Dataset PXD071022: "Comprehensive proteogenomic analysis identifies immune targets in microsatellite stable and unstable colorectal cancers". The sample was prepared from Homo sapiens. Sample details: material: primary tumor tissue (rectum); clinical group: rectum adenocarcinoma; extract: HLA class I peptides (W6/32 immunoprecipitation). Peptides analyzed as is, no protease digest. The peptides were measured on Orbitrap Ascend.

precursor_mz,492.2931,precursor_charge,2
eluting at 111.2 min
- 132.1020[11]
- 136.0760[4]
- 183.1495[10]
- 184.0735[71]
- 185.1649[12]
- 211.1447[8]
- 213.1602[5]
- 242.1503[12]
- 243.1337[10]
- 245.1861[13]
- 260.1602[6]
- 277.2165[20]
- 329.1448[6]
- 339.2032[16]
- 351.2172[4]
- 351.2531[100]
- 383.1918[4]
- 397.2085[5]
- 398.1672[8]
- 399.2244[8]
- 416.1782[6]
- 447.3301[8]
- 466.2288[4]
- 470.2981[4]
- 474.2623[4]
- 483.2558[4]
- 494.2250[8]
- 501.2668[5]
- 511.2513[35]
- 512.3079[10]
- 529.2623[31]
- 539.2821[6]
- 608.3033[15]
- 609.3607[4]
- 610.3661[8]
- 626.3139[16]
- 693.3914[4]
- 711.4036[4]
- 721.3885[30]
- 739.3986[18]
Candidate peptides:
1. QAESIPLIL, 0.99
Mods: none
Error: +1.8 ppm
Bond coverage: 6 of 8
Source protein: ATP-dependent RNA helicase DDX1 (DDX1, Q92499)
Species: Homo sapiens
Observed mass: 982.572 Da
Residues the ladder does not order: Q1-E3
Peak labels: 132.10 [y(1)]; 245.19 [y(2)]; 329.14 [b(3)]; 416.18 [b(4)]; 529.26 [b(5)]; 626.31 [b(6)]; 739.40 [b(7)]; 398.17 [b(4)-H2O]; 511.25 [b(5)-H2O]; 608.30 [b(6)-H2O]; 721.39 [b(7)-H2O]; 501.27 [a(5)]; 711.40 [a(7)]